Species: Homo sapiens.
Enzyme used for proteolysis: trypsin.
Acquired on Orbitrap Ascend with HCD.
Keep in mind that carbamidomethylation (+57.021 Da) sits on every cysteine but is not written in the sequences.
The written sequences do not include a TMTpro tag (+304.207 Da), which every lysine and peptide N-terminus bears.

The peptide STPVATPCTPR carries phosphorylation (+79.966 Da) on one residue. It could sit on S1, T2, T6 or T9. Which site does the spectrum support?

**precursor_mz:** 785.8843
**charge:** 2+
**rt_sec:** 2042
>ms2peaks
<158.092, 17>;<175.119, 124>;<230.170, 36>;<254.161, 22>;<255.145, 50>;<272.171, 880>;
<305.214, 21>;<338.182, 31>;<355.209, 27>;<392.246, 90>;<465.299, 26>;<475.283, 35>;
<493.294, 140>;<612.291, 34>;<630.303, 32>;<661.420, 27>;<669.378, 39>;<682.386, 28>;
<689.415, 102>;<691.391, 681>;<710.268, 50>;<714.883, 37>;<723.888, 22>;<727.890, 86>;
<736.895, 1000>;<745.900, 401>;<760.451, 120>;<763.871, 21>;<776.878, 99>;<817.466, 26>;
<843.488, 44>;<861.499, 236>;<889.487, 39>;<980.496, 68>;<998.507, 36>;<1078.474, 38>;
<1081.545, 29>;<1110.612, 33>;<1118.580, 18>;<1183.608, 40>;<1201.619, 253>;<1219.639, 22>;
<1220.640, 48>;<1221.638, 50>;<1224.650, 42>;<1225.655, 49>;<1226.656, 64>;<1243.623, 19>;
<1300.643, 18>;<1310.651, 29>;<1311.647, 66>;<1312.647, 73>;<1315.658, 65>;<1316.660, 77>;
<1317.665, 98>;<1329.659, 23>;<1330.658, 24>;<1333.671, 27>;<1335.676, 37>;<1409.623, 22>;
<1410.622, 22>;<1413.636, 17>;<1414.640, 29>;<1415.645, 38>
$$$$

Putting the modification on T9 matches y5 at 710.268, b6 at 861.499 and b8 at 1118.580; putting it on T6 does not. The observation of b2 at 493.294, b5 at 760.451 and b6 at 861.499 is consistent with T9 and inconsistent with T2. b2 at 493.294, b5 at 760.451 and b6 at 861.499 will fit T9 but will not fit S1. STPVATPCT(ph)PR, modified at T9.

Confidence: secure, 99%
Peak labels:
- 158.092: y1-NH3
- 175.119: y1
- 254.161: y2-H2O
- 255.145: y2-NH3
- 272.171: y2
- 305.214: tag ion
- 355.209: y3-H3PO4
- 392.246: b1
- 465.299: a2
- 475.283: b2-H2O
- 493.294: b2
- 612.291: y5-H3PO4
- 661.420: a4
- 689.415: b4
- 710.268: y5
- 736.895: p-H3PO4²⁺
- 760.451: b5
- 776.878: p-H2O²⁺
- 843.488: b6-H2O
- 861.499: b6
- 980.496: y9-H3PO4
- 1078.474: y9
- 1081.545: y10-H3PO4
- 1118.580: b8
- 1201.619: b9-H3PO4